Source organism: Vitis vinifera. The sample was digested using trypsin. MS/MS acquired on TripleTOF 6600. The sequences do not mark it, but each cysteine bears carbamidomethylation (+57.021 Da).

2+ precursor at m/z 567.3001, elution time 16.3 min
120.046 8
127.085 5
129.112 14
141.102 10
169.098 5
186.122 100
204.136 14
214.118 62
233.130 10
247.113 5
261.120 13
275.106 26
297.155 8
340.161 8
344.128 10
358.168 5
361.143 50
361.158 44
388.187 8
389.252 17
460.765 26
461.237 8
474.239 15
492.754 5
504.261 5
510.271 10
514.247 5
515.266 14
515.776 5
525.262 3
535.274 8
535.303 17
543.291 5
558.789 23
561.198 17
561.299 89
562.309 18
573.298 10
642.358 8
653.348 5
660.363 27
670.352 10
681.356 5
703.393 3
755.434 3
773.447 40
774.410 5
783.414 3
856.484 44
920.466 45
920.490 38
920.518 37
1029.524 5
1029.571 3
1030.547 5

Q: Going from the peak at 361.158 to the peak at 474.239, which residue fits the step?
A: The step is 113.081; leucine or isoleucine (L/I) has residue mass 113.084 and matches it.

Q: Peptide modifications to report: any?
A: Yes, the peptide bears oxidation on M3.

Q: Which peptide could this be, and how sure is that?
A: NVM[Oxidation]LVGDGKGK (confident, 99%)

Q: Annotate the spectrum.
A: a2 = 186.122; y6 = 561.299; b2 = 214.118; y9-CH4SO = 856.484; b3 = 361.158; y8 = 773.447; y9 = 920.490; y7 = 660.363; y9^2 = 460.765; parent-NH3^2 = 558.789; y6 iso1 = 562.309; y4 = 389.252; parent-CH4SO^2 = 535.303; b4 = 474.239; y2 = 204.136; b3-NH3 = 344.128; y10^2 = 510.271; b5 = 573.298; b3-CH4SO = 297.155; y7-H2O = 642.358; VM[Oxidation] internal = 247.113; GDGK internal = 358.168; y5 = 504.261; y6-H2O = 543.291; b7-CH4SO = 681.356; y8-H2O = 755.434